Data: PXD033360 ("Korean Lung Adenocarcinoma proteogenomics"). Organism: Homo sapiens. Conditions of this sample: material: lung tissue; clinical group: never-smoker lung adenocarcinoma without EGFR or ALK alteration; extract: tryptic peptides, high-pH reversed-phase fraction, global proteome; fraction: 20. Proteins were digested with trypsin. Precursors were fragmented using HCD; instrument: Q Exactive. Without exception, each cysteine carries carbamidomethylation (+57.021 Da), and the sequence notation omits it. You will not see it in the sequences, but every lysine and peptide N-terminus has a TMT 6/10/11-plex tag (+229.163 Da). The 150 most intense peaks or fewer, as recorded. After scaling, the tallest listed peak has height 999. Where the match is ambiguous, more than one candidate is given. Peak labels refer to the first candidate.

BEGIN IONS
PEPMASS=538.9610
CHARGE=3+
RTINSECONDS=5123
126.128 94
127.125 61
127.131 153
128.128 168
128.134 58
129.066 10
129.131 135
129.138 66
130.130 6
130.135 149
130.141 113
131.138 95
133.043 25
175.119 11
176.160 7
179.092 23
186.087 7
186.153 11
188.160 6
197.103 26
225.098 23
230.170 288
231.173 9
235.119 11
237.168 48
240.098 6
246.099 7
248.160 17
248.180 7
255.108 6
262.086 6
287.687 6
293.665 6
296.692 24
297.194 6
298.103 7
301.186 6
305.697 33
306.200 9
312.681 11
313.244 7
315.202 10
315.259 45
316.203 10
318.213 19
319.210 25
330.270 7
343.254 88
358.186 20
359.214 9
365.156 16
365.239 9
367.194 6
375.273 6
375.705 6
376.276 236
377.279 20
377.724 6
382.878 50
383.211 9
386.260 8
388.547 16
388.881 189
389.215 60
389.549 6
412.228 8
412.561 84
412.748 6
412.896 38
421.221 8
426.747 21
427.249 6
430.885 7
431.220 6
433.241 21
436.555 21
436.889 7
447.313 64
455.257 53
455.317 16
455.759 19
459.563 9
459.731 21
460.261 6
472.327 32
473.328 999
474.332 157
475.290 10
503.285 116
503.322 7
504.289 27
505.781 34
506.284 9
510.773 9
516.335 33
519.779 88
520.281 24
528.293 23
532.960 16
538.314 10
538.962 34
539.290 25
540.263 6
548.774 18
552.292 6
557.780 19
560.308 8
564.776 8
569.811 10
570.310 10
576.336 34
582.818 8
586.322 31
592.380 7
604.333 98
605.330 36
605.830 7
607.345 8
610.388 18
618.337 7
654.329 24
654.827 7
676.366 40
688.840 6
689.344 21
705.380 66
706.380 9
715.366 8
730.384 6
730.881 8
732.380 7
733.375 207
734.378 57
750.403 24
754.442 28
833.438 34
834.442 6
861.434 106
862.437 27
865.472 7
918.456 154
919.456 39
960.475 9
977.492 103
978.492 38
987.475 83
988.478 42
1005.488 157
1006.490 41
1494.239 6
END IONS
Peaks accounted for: y1 (376.28), y2 (473.33), y2++ (237.17), y3 (610.39), y3++ (305.70), y5 (754.44), y5++ (377.72), b1 (343.25), b2 (503.29), b3 (604.33), b4 (733.38), b5 (861.43), b6 (918.46), b7 (1005.49), y2-H2O (455.32), y3-H2O (592.38), y6-NH3 (865.47), y6-NH3++ (433.24), b3-H2O (586.32), b4-H2O (715.37), b7-H2O (987.48), a1 (315.26), a2 (475.29), a3 (576.34), a4 (705.38), a5 (833.44), a7 (977.49), parent-H2O+++ (532.96), parent+++ (538.96), int(QG) (186.09), int(SH-CO) (197.10), int(SH) (225.10), int(HP) (235.12), int(CT) (262.09), immonium C(cam) (133.04), intact tag (230.17), tag reporter (126.13), tag reporter (127.13), tag reporter (127.13), tag reporter (128.13), tag reporter (128.13), tag reporter (129.13), tag reporter (129.14), tag reporter (130.13), tag reporter (130.14), tag reporter (130.14), tag reporter (131.14), intact tag 13C (231.17), y3++ 13C (306.20), y1 13C (377.28), y2 13C (474.33), b2 13C (504.29), b3 13C (605.33), a4 13C (706.38), b4 13C (734.38), a5 13C (834.44), b5 13C (862.44), b6 13C (919.46), a7 13C (978.49), b7-H2O 13C (988.48), b7 13C (1006.49)
Peptide candidates:
1. LCTEQGSHPK: 99%
Chemical formula: C63[13C]8H117N17[15N]2O21S; Theoretical neutral mass: 1613.8601 Da; Mass error: +0.6 ppm; Backbone bonds with an ion: 9 of 9; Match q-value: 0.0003; Species: Homo sapiens; Neutral mass: 1613.861 Da; Stretches of unproven order: none